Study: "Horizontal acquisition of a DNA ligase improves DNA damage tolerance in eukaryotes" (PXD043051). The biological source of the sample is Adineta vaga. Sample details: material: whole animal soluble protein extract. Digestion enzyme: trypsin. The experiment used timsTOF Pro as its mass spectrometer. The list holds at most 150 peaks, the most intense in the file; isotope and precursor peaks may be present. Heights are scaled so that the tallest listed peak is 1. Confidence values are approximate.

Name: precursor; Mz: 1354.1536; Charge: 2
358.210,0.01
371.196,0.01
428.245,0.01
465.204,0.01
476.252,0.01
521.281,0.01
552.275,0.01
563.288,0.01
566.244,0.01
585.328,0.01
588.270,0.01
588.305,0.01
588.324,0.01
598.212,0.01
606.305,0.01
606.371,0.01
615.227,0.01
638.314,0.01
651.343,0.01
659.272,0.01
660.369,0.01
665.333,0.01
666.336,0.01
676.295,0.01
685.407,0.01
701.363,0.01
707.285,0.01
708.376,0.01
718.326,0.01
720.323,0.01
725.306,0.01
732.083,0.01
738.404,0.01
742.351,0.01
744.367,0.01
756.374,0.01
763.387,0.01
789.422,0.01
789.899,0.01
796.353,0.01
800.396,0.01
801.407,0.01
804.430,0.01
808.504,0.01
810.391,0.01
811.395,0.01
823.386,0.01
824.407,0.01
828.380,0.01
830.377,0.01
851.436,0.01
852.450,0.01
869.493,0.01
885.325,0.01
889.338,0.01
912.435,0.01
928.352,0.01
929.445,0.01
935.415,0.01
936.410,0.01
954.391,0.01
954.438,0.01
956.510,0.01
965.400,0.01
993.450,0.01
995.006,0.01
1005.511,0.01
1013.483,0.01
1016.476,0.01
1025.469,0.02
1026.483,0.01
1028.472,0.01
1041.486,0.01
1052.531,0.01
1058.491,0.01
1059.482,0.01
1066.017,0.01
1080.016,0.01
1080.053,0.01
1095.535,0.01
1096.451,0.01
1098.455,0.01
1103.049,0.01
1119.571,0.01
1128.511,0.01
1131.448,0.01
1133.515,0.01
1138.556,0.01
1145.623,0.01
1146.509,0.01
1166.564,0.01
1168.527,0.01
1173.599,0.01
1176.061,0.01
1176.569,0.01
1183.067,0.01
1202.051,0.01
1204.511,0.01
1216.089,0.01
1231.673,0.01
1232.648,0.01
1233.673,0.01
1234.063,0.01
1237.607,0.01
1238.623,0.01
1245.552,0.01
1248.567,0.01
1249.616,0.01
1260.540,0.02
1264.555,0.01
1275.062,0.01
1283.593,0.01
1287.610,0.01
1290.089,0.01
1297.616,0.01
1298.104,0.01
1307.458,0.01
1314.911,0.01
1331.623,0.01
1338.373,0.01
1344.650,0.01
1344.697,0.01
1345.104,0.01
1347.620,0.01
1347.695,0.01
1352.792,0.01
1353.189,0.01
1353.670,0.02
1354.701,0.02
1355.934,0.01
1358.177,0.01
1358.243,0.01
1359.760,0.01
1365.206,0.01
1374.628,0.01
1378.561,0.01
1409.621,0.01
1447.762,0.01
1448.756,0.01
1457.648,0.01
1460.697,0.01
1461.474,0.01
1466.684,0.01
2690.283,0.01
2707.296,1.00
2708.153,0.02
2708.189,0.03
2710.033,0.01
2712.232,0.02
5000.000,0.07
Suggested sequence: IPFYGSYTESDPLVIAMDGVETFR (confidence 90%)
PTMs: none
Elemental formula: C124H183N27O39S
Calculated mass: 2706.2887 Da
Error: +1.4 ppm
Intensity explained: 70%
Bonds covered: 16 of 23
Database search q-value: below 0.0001
Peak assignments: 552.275 y4, 651.343 y5, 708.376 y6, 823.386 y7, 954.438 y8, 1025.469 y9, 1138.556 y10, 1237.607 y11, 1447.762 y13, 1297.616 y23++, 358.210 b3, 521.281 b4, 665.333 b6, 828.380 b7, 929.445 b8, 1058.491 b9, 1260.540 b11, 936.410 y8-H2O, 1013.483 y18-NH3++, 1166.564 y21-H2O++, 810.391 b7-H2O, 800.396 a7, 2707.296 prec, 801.407 a7 isotope, 811.395 b7-H2O isotope, 1448.756 y13 isotope